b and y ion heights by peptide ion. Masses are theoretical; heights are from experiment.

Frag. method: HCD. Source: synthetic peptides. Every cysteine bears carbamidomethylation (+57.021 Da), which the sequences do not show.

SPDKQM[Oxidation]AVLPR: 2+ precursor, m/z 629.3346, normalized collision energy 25
BEGIN PEAKS
175.119 (17) y1
185.092 (20) b2
272.172 (93) y2
300.119 (30) b3
385.256 (92) y3
415.731 (4) y7++
428.214 (58) b4
479.779 (100) y8++
484.324 (19) y4
537.292 (96) y9++
555.361 (30) y5
556.273 (35) b5
585.819 (80) y10++
702.397 (51) y6
703.308 (14) b6
774.345 (10) b7
830.455 (96) y7
873.413 (46) b8
958.550 (15) y8
986.498 (51) b9
1073.577 (27) y9
END PEAKS

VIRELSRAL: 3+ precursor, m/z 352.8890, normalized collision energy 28
BEGIN PEAKS
132.102 (1) y1
185.134 (1) b3++
203.139 (1) y2
213.160 (1) b2
223.640 (1) y4++
249.655 (1) b4++
280.182 (1) y5++
306.197 (1) b5++
359.240 (1) y3
369.261 (1) b3
422.754 (50) y7++
427.764 (1) b7++
446.272 (10) y4
463.283 (1) b8++
479.296 (100) y8++
498.303 (2) b4
559.356 (2) y5
611.388 (1) b5
688.399 (2) y6
END PEAKS

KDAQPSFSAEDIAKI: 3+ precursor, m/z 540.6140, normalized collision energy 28
BEGIN PEAKS
132.102 (42) y1
222.116 (2) b4++
222.663 (2) y4++
244.129 (7) b2
260.197 (62) y2
270.642 (7) b5++
280.176 (2) y5++
314.158 (56) b6++
315.166 (8) b3
331.234 (59) y3
344.697 (6) y6++
380.216 (9) y7++
387.693 (3) b7++
423.732 (17) y8++
431.209 (29) b8++
443.225 (99) b4
444.318 (31) y4
466.727 (8) b9++
497.266 (15) y9++
559.345 (84) y5
588.762 (13) b11++
589.309 (43) y11++
627.310 (78) b6
645.304 (5) b12++
653.338 (2) y12++
680.823 (5) b13++
688.388 (89) y6
746.370 (2) y14++
759.425 (69) y7
774.378 (57) b7
846.457 (100) y8
861.410 (25) b8
932.447 (21) b9
993.525 (44) y9
1061.490 (3) b10
1080.557 (5) y10
1176.517 (14) b11
1289.601 (4) b12
1360.638 (5) b13
END PEAKS

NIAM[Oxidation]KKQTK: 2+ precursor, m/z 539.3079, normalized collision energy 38
BEGIN PEAKS
147.113 (59) y1
228.134 (100) b2
248.160 (30) y2
299.171 (32) b3
376.219 (32) y3
390.226 (13) y6++
425.744 (37) y7++
482.286 (11) y8++
504.314 (52) y4
632.409 (49) y5
779.444 (24) y6
830.455 (7) b7
850.482 (92) y7
END PEAKS

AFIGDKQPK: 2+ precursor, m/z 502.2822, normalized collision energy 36
BEGIN PEAKS
147.113 (7) y1
219.113 (61) b2
244.166 (39) y2
308.177 (3) y5++
332.197 (1) b3
336.687 (13) y6++
372.224 (9) y3
393.229 (24) y7++
466.764 (10) y8++
500.319 (27) y4
504.245 (1) b5
615.346 (10) y5
672.367 (100) y6
760.399 (7) b7
785.452 (41) y7
END PEAKS